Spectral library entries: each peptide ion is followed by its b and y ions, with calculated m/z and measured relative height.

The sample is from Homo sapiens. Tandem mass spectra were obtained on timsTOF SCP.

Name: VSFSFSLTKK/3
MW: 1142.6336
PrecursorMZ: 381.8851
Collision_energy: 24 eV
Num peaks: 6
376.255 82 y3
479.274 100 y8^2
489.340 85 y4
576.372 32 y5
723.440 86 y6
810.472 56 y7

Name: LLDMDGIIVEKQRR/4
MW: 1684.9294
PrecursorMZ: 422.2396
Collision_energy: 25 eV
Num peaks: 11
294.190 61 y4^2
331.220 44 y2
342.202 56 b3
358.712 72 y5^2
408.246 65 y6^2
459.279 39 y3
464.788 100 y7^2
607.354 8 y10^2
645.291 33 b6
672.874 75 y11^2
716.416 47 y5

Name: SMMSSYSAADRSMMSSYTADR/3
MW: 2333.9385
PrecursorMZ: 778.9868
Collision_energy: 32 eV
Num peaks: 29
219.080 45 b2
350.120 65 b3
361.183 36 y3
400.183 55 y7^2
437.152 42 b4
462.231 17 y4
465.703 35 y8^2
524.184 42 b5
574.739 42 y10^2
594.245 29 b11^2
625.294 52 y5
637.761 47 b12^2
652.790 52 y11^2
687.248 14 b6
710.303 57 y12^2
712.326 27 y6
745.822 52 y13^2
768.801 53 b14^2
774.280 26 b7
781.340 37 y14^2
799.358 73 y7
824.856 100 y15^2
906.388 40 y16^2
930.399 13 y8
937.365 25 b17^2
949.904 52 y17^2
993.420 60 y18^2
1058.940 74 y19^2
1061.439 29 y9

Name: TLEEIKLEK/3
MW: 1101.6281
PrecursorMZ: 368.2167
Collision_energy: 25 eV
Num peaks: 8
276.155 83 y2
344.182 60 b3
389.239 100 y3
501.298 69 y8^2
517.334 47 y4
630.419 53 y5
759.461 55 y6
827.487 87 b7

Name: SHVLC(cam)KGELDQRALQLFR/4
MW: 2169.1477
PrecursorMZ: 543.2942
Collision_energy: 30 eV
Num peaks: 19
225.098 53 b2
324.167 100 b3
435.271 37 y3
437.251 16 b4
452.280 42 y7^2
516.309 68 y8^2
563.330 24 y4
573.823 42 y9^2
597.281 26 b5
630.365 53 y10^2
676.414 15 y5
694.886 38 y11^2
712.359 26 b12^2
723.397 48 y12^2
725.376 31 b6
747.451 27 y6
787.444 44 y13^2
867.459 39 y14^2
868.449 31 b15^2

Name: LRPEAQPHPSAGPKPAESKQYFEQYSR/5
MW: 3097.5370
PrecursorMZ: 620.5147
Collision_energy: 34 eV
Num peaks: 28
262.151 30 y2
270.192 23 b2
348.195 60 b6^2
396.722 56 b7^2
425.214 28 y3
465.251 64 b8^2
496.288 34 b4
513.778 48 b9^2
553.273 80 y4
557.294 72 b10^2
567.325 41 b5
592.812 33 b11^2
621.323 86 b12^2
668.320 45 y10^2
669.849 37 b13^2
682.315 31 y5
695.383 100 b6
733.897 27 b14^2
816.886 53 y13^2
829.384 62 y6
880.934 44 y14^2
925.979 37 b18^2
929.460 39 y15^2
929.495 24 b8
992.447 50 y7
1120.506 25 y8
1184.617 28 b11
1241.639 29 b12

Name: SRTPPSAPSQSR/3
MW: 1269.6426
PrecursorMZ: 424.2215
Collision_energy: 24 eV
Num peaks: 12
244.140 53 b2
287.651 100 y5^2
345.188 53 b3
390.210 47 y3
442.241 62 b4
477.242 41 y4
514.262 24 y10^2
574.294 58 y5
626.326 43 b6
645.331 9 y6
697.363 32 b7
732.363 28 y7

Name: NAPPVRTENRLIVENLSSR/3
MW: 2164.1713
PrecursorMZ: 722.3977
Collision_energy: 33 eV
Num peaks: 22
262.151 59 y2
349.183 74 y3
402.714 94 y7^2
462.267 56 y4
568.302 64 b10^2
576.310 51 y5
624.844 50 b11^2
635.362 56 b6
650.870 62 y11^2
681.386 78 b12^2
705.353 42 y6
715.392 69 y12^2
736.410 28 b7
795.442 87 b14^2
804.421 100 y7
852.463 83 b15^2
865.453 50 b8
909.005 43 b16^2
917.505 28 y8
952.521 33 b17^2
990.553 77 y17^2
1030.589 48 y9

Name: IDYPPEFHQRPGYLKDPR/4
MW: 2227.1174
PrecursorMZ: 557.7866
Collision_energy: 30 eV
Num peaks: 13
229.118 6 b2
272.172 100 y2
387.199 4 y3
489.234 5 b4
515.294 3 y4
683.871 8 y11^2
715.330 6 b6
791.441 1 y6
848.462 3 y7
857.423 12 b14^2
870.452 9 y14^2
918.979 6 y15^2
945.515 3 y8